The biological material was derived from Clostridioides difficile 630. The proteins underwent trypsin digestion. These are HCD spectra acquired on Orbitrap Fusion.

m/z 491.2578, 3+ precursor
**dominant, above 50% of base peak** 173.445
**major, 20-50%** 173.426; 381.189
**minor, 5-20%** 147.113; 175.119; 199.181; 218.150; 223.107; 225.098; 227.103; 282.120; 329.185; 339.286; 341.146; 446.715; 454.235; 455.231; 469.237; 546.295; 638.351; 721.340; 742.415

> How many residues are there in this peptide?
The peptide is 13 residues long.

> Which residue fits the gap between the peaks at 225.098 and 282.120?
The gap is 57.022, which matches glycine (G), residue mass 57.021.

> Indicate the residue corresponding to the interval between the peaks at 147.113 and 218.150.
The match is alanine (A): gap 71.037, residue mass 71.037.

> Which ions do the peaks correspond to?
381.189 = b4; 638.351 = y5; 225.098 = b2; 329.185 = y3-H2O; 282.120 = b3; 546.295 = y9^2; 218.150 = y2; 147.113 = y1; 341.146 = int(PEN)

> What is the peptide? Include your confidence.
SHGVPENIYKEAK (confidence 99%)

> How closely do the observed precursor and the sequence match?
Calc. m/z 491.2562, error +3.3 ppm.

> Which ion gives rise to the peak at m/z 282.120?
mz=282.120; ion=b3; description=the first 3 residues (SHG), charge 1+

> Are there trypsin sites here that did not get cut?
The sequence shows 1: after K10.